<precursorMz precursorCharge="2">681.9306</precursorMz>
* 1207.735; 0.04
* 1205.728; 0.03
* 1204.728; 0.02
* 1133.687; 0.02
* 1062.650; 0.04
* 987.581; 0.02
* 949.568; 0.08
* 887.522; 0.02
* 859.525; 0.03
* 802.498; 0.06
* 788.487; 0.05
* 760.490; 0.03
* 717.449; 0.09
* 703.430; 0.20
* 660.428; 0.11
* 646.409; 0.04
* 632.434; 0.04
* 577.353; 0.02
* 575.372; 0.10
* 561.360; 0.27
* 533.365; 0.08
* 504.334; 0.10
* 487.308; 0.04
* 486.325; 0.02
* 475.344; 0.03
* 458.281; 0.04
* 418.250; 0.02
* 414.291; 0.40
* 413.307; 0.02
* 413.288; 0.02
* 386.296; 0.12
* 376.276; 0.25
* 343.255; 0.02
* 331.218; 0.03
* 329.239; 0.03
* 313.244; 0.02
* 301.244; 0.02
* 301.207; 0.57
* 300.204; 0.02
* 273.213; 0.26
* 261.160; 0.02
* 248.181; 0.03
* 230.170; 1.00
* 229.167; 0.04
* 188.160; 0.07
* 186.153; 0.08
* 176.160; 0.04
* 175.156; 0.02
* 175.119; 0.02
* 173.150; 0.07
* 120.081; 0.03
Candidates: {"[TMT6plex]-AIFVGAAQK[TMT6plex]": "high, 99%"}
Modifications: a TMT 6/10/11-plex tag on the N-terminus and a TMT 6/10/11-plex tag on K9; Molecular formula: C58[13C]8H109N13[15N]2O15; Error: +2.2 ppm; Matched intensity: 84%; Neutral mass: 1361.847 Da
Peak annotations: 376.276 -> y1 | 504.334 -> y2 | 575.372 -> y3 | 646.409 -> y4 | 703.430 -> y5 | 802.498 -> y6 | 949.568 -> y7 | 1062.650 -> y8 | 301.207 -> b1 | 414.291 -> b2 | 561.360 -> b3 | 660.428 -> b4 | 717.449 -> b5 | 788.487 -> b6 | 859.525 -> b7 | 987.581 -> b8 | 486.325 -> y2-H2O | 487.308 -> y2-NH3 | 273.213 -> a1 | 386.296 -> a2 | 533.365 -> a3 | 632.434 -> a4 | 760.490 -> a6 | 261.160 -> int IF | 120.081 -> imm(F) | 230.170 -> whole tag

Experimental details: The sample comes from Emiliania huxleyi. The proteins were cleaved with trypsin. Instrument and fragmentation method: Q Exactive HF, HCD.